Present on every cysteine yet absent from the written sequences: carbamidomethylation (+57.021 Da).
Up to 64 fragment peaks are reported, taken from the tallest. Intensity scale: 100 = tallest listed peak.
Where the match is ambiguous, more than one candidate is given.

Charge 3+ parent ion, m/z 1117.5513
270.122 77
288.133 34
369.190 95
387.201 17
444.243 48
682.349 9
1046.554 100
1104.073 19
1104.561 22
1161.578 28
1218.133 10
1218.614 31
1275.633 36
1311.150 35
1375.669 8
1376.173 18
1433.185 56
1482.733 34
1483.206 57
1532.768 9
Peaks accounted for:
1046.554: y18++
369.190: b3-H2O
270.122: b2-H2O
1433.185: y25++
444.243: y4
1275.633: y22++
1311.150: y23++
288.133: b2
1482.733: y26++
1161.578: y20++
1104.073: y19++
1376.173: y24++ isotope
387.201: b3
682.349: y6
1375.669: y24++
Sequence: WTVVDEADLDDPAIETWLDKIKDTHPEAK (90%)
PTMs: none; Mass error: -1.0 ppm; Matched intensity: 83%; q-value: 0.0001; Source protein: Transcription termination/antitermination protein NusA (nusA, Q88DV6); Protein positions: 62-90; Order not fixed by the main ion series: W1-T2, D8-L9, P12-D23, T24-H25, P26-K29

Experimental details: The sample was sourced from Pseudomonas putida KT2440. Conditions of this sample: strain: PaW85 (KT2440 isogenic); material: whole cells; genotype: truA deletion; medium: M9 glucose + casamino acids; time: mid-log phase. Protein digestion was performed with trypsin. Spectrometer: LTQ Orbitrap XL.